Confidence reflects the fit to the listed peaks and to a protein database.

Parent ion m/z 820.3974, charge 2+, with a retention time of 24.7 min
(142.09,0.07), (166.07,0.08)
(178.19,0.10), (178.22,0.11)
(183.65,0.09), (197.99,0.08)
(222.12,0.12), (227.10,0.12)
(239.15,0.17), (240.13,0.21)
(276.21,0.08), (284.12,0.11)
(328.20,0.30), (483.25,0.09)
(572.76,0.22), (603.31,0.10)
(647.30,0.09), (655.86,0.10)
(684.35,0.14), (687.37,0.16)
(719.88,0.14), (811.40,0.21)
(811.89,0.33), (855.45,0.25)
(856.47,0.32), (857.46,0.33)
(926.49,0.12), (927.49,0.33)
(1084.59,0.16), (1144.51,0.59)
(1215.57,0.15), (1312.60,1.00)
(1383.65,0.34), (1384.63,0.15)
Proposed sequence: QKAPAPEAEDEEVAR
Match confidence: 0.90
Alternatives: none found
Modified residues: none; Chemical formula: C68H110N20O27; Calculated mass: 1638.7849 Da; Precursor mass error: -2.9 ppm; Intensity explained: 52%; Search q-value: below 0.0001; From protein: Retinol dehydrogenase 13 (RDH13, Q8NBN7); Location: 293-307; Species: Homo sapiens; Residues the ladder does not order: Q1-K2, P4-A5, P6-D10, E11-R15
Identified fragments:
227.10 → internal-PE
239.15 → b2-18
240.13 → b2-17
328.20 → b3
572.76 → y10^2
603.31 → y5
811.40 → prec-18^2
811.89 → prec-17^2
1144.51 → y10
1312.60 → y12
1383.65 → y13

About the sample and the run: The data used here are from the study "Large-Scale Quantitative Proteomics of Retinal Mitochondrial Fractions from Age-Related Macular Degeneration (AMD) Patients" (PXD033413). The biological source of the sample is Homo sapiens. Sample conditions: material: retinal pigment epithelium, organelle-enriched fraction; clinical group: early AMD (Minnesota Grading System stage 2). Cleavage enzyme: trypsin. Tandem mass spectra were obtained on Orbitrap Fusion Lumos.